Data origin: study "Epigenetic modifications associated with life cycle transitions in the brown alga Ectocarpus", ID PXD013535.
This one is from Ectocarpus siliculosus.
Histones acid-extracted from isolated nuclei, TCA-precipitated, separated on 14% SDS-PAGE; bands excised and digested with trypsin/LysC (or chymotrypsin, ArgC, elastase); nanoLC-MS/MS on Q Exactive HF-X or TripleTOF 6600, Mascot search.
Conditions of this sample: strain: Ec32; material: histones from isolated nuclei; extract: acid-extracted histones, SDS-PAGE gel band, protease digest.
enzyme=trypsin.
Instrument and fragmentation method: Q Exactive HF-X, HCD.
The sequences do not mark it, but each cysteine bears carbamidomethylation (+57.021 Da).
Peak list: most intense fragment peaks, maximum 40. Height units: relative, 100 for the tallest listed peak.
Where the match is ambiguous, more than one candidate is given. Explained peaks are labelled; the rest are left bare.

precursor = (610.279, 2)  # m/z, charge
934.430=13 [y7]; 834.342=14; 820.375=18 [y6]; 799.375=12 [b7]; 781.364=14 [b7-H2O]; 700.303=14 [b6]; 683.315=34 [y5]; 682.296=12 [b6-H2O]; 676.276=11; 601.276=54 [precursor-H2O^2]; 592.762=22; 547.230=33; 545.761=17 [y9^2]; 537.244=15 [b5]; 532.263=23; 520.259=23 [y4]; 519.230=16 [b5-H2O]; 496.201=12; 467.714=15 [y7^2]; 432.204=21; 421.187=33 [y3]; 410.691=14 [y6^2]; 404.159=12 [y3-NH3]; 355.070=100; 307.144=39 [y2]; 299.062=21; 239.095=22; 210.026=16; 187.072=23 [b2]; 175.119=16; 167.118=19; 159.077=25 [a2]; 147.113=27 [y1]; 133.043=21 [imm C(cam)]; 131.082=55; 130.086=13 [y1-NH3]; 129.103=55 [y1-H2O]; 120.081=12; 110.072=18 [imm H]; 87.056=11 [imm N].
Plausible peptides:
1. EGVNHYVNCK, probability 0.99
Modifications: only the fixed ones
Calculated monoisotopic mass: 1218.5452 Da
Explained intensity: 58%
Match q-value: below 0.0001
Organism: Ectocarpus siliculosus
Neutral mass: 1218.543 Da
Stretches of unproven order: none